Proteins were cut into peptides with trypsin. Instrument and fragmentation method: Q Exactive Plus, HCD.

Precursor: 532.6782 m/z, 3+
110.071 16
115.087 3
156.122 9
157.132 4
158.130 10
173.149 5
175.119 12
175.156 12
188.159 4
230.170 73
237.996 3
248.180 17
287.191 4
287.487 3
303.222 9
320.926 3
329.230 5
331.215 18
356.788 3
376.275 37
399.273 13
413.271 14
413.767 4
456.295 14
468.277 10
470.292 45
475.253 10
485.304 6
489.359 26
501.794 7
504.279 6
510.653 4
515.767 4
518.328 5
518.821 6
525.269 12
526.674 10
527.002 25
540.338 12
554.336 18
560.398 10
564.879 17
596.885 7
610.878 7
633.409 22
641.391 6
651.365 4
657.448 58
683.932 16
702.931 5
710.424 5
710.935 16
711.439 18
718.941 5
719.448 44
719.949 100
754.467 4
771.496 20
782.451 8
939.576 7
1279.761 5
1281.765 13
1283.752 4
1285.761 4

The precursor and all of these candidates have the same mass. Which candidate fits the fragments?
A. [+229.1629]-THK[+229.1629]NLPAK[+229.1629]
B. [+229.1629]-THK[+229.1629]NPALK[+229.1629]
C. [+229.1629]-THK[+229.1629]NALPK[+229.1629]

Candidate B, [+229.1629]-THK[+229.1629]NPALK[+229.1629].

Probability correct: 99%
Identified fragments: imm. H at 110.07 | cleaved tag at 230.17 | a1 at 303.22 | y4++ at 329.23 | b1 at 331.22 | y1 at 376.28 | b3++ at 413.27 | b2 at 468.28 | b4++ at 470.29 | y2 at 489.36 | b5++ at 518.82 | precursor-H2O+++ at 526.67 | precursor-NH3+++ at 527.00 | b6++ at 554.34 | y3 at 560.40 | y6++ at 564.88 | b7++ at 610.88 | y7++ at 633.41 | y4 at 657.45 | y5-NH3 at 754.47 | y5 at 771.50 | b4 at 939.58